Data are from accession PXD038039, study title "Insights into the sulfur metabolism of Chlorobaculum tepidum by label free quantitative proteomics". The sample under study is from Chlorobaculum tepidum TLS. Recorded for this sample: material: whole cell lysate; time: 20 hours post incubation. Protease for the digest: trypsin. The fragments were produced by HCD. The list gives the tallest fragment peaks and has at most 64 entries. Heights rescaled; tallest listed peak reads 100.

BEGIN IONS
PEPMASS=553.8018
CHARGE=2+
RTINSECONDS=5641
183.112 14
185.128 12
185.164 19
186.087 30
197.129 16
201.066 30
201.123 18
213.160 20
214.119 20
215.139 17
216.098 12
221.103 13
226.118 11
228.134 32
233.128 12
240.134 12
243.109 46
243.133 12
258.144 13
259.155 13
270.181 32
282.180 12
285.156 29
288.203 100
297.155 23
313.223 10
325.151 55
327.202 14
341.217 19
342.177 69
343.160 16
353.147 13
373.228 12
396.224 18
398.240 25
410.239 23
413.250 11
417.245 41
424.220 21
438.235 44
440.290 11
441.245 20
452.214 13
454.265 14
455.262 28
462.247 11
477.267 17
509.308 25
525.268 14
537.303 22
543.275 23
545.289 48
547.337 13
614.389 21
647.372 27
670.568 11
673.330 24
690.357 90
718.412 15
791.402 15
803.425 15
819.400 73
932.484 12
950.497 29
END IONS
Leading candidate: RFASIDELR, probability 0.99
Modifications: none | Formula: C48H79N15O15 | Share of listed intensity explained: 29% | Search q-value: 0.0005 | Protein: Riboflavin biosynthesis protein (ribF, Q8KFS8) | Taxon: Chlorobaculum tepidum | Precursor neutral mass: 1105.589 Da | Order not shown by the fragments: A3-S4, I5-D6
Fragment annotation: 288.203: y2, 417.245: y3, 462.247: b4, 545.289: parent-NH3(2+), 673.330: b6-NH3, 690.357: b6, 791.402: a7, 803.425: y7, 819.400: b7, 932.484: b8, 950.497: y8